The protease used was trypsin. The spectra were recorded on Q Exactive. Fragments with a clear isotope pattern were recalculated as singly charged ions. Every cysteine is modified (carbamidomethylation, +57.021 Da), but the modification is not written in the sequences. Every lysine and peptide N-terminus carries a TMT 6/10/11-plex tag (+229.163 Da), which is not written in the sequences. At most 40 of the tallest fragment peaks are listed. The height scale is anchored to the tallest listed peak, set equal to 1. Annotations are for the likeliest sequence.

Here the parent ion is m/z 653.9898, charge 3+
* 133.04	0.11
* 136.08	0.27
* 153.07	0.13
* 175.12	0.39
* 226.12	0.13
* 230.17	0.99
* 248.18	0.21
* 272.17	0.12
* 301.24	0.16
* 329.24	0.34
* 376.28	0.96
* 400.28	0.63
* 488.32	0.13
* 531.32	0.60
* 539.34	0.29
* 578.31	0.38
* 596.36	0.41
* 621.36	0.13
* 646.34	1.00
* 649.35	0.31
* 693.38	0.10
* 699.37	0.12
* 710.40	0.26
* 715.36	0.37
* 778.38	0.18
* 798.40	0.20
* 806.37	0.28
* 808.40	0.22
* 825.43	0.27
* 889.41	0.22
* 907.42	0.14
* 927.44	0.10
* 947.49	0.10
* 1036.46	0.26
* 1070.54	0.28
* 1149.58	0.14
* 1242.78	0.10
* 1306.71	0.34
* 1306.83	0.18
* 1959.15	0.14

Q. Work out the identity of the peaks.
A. 133.04: immonium C(cam) | 136.08: immonium Y | 230.17: intact tag | 301.24: a_1 | 329.24: b_1 | 376.28: y_1 | 400.28: b_2 | 531.32: b_3 | 539.34: y_2 | 596.36: y_3 | 646.34: b_4 | 693.38: y_4-NH3 | 710.40: y_4 | 778.38: a_5 | 806.37: b_5 | 808.40: y_5-NH3 | 825.43: y_5 | 889.41: b_6-H2O | 907.42: b_6 | 1036.46: b_7

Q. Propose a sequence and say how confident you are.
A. VAMDCTEVDNGYK
Estimated probability: 0.99

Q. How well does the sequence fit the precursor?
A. The error is -0.4 ppm, given a calculated m/z of 653.9901.

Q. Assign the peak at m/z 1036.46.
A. The peak at m/z 1036.46 comes from b_7, that is, the first 7 residues (VAMDCTE), charge 1+.

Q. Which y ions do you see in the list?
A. y1, y2, y3, y4 and y5.